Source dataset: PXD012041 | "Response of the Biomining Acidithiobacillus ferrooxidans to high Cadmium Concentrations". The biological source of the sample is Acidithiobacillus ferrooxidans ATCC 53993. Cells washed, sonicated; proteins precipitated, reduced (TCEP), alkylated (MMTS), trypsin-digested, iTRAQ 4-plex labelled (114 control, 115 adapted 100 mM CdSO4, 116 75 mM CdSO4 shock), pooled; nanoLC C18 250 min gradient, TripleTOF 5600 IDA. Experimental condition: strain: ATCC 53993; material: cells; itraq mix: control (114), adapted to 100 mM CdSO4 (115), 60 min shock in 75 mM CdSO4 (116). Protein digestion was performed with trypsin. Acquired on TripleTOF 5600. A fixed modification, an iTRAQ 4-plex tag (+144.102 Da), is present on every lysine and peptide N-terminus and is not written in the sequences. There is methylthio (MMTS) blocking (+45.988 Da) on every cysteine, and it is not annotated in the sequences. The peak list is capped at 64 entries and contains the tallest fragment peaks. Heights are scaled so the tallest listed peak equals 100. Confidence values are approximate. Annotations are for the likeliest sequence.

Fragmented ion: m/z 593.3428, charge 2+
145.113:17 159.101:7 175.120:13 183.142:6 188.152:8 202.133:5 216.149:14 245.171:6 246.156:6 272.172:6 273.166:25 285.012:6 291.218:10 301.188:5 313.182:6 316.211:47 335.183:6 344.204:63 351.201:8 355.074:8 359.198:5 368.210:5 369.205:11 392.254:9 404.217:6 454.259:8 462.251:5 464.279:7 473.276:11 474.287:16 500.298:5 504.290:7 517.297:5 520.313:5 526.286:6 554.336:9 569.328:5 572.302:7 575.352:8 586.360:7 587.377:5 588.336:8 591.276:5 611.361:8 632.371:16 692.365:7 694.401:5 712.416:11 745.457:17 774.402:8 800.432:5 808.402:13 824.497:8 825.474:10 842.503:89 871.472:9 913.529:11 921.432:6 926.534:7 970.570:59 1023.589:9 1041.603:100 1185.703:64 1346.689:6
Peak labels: 842.50: y8+, 1185.70: p+, 344.20: b3+, 970.57: y10+, 316.21: a3+, 273.17: b2+, 745.46: y7+, 632.37: y6+, 216.15: b1+, 175.12: y1+, 913.53: y9+, 712.42: b7+, 825.47: y8-NH3+, 554.34: b5+, 575.35: y5+, 824.50: y8-H2O+, 188.15: a1+, 611.36: b6+, 245.17: a2+, 569.33: PIGTLS internal, 694.40: b7-H2O+
Assignment: AGAPIGTLSVR, good
Modified residues: only the fixed ones; Elemental formula: C49[13C]3H92N15[15N]O15; Error: -24.3 ppm; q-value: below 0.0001; From protein: serine-type D-Ala-D-Ala carboxypeptidase (DN052_10900, A0A2W1K3A4); Species: Acidithiobacillus ferrooxidans; Order not fixed by the main ion series: L8-V10